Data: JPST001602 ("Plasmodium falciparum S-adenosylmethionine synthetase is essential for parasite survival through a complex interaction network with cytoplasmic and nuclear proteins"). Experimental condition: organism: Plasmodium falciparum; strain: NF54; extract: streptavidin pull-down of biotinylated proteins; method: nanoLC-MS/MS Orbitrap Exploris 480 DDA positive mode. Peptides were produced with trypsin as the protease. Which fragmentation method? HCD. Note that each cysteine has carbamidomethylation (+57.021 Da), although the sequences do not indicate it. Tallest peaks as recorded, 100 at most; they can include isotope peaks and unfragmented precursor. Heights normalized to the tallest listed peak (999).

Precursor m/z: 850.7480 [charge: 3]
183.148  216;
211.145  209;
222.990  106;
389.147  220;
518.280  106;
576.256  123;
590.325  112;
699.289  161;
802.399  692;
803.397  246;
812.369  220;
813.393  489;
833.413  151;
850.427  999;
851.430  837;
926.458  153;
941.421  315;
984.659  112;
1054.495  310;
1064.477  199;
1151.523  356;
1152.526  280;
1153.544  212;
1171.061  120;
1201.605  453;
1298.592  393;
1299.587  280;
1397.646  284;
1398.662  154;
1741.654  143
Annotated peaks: y5 590.325, y7 +PD 802.399, y9 +FD 1064.477, y10 +S 1151.523, y10++ 576.256, y11 +F 1298.592, y12 +V 1397.646, y14++ +EV 813.393, b2 +IP 211.145, b7 812.369, b9 +LE 1054.495, b10 +V 1153.544, a2 183.148, int PLDDEE 699.289, y7 M+1 803.397, y10 M+1 1152.526, y11 M+1 1299.587
Best hit: IPLDDEELEVVFSFDPDKDAEK [highly likely, 90%]
Modifications: none
Calculated monoisotopic mass: 2549.2061 Da
Bonds covered: 10 of 21
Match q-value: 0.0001
Neutral mass: 2549.222 Da
Order not shown by the fragments: I1-P2, L3-E7, F14-D15, P16-D17, K18-K22